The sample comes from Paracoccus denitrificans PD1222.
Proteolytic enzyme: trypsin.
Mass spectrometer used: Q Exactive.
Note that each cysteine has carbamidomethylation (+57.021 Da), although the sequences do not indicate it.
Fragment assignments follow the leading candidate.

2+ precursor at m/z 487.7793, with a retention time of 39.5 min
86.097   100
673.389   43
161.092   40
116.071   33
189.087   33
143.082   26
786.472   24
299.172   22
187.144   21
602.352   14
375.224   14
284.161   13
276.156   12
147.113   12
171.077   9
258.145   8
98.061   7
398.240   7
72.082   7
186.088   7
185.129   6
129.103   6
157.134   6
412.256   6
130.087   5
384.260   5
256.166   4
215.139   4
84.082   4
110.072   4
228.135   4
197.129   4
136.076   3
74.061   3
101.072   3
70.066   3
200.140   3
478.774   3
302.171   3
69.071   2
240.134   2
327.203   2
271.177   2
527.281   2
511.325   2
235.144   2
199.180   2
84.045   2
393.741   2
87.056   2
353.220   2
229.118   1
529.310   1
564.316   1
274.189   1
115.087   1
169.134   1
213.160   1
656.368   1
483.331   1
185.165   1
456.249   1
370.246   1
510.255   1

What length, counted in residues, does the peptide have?
Its length is 9 residues.

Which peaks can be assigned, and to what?
mz,ion
147.113,y1 +K
276.156,y2 +E
375.224,y3 +V
602.352,y5 +NI
673.389,y6 +A
786.472,y7 +I
393.741,y7++
189.087,b2 +ST
302.171,b3 +I
129.103,y1-H2O
130.087,y1-NH3
258.145,y2-H2O
656.368,y6-NH3
171.077,b2-H2O
284.161,b3-H2O
161.092,a2
478.774,parent-H2O++
157.134,IA-CO internal
185.129,IA internal
185.165,IV-CO internal
186.088,AN internal
187.144,TI-CO internal
197.129,TI-H2O internal
200.140,NI-CO internal
213.160,IV internal
215.139,TI internal
228.135,NI internal
229.118,VE internal
299.172,IAN internal
327.203,NIV internal
398.240,ANIV internal
412.256,IANI internal
456.249,NIVE internal
72.082,Imm-V
74.061,Imm-T
84.045,Imm-E-H2O
84.082,Imm-K-NH3
86.097,Imm-L/I
87.056,Imm-N

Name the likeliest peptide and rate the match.
STIANIVEK
Conf.: 0.99
Alternative assignments: none